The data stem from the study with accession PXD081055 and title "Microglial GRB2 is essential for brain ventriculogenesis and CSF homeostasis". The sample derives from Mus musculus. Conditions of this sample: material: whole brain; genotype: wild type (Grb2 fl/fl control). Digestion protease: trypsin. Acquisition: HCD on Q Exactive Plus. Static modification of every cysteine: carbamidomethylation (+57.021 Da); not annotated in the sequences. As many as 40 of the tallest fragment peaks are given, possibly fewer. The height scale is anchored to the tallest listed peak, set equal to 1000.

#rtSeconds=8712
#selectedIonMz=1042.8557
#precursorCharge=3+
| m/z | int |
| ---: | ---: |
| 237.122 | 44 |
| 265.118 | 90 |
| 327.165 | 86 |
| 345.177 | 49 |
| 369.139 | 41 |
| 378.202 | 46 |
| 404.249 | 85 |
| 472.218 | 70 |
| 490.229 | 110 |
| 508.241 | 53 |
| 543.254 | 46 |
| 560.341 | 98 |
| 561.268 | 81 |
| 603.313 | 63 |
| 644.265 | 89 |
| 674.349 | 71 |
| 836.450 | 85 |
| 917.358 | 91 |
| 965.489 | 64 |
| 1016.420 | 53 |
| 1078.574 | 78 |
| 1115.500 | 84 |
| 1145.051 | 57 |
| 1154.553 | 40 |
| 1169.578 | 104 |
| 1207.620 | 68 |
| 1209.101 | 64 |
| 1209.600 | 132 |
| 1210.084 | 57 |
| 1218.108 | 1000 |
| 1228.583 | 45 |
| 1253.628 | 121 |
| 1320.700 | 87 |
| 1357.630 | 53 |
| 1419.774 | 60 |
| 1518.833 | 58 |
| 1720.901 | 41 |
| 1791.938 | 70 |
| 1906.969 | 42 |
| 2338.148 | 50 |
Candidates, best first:
1) GSVTYIAPPGNYDASDVVLELEFEGVKEK, 0.99
Modified residues: none
Mass error: +0.3 ppm
Bond coverage: 17 of 28
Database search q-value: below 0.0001
Organism: Mus musculus
Order not shown by the fragments: G1-T4, P9-Y12, S15-D16, F23-E24, G25-V26, K27-K29
Ion assignments: int. TY-CO (237.122), int. TY (265.118), b4-H2O (327.165), b4 (345.177), int. TYI (378.202), y3 (404.249), b5-H2O (490.229), b5 (508.241), y5 (560.341), b6-H2O (603.313), int. PPGNYD (644.265), b7-H2O (674.349), y7 (836.450), y8 (965.489), y9 (1078.574), y21++ (1169.578), y10 (1207.620), y22-H2O++ (1209.101), y22-NH3++ (1209.600), y22++ (1218.108), y23++ (1253.628), y11 (1320.700), y12 (1419.774), y13 (1518.833), y15 (1720.901), y16 (1791.938), y17 (1906.969), y21 (2338.148)